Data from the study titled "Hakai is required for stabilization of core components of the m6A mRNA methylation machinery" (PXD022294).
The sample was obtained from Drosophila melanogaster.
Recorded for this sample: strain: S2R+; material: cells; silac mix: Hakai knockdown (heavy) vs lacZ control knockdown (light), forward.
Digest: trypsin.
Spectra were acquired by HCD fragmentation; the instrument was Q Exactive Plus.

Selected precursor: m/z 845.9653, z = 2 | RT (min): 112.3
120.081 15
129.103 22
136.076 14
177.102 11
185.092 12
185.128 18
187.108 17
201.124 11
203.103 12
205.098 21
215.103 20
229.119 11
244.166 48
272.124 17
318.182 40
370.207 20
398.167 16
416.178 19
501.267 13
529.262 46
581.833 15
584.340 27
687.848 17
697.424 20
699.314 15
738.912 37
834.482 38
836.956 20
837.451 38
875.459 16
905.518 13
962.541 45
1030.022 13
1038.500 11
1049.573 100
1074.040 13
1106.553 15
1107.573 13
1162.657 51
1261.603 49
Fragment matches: y10 = 1049.573, y11 = 1162.657, b5 = 529.262, y9 = 962.541, precursor-NH3 2+ = 837.451, y7 = 834.482, y14 2+ = 738.912, y5 = 584.340, b2 = 215.103, y3 = 370.207, y6 = 697.424, precursor-H2O 2+ = 836.956, b4 = 416.178, y1 = 185.128, a2 = 187.108, b4-H2O = 398.167, y11 2+ = 581.833, a5 = 501.267, b11 = 1107.573, y8 = 905.518, internal LS = 201.124
Peptide: DVSNLLSGAHLTINAR[Label:13C(6)15N(4)]
Certainty: confident, 99%
Elemental formula: C65[13C]6H121N19[15N]4O24; Monoisotopic mass: 1689.9038 Da; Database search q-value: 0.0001; Precursor neutral mass: 1689.916 Da; Order taken from the database: D1-V2, S3-N4, T12-I13, N14-A15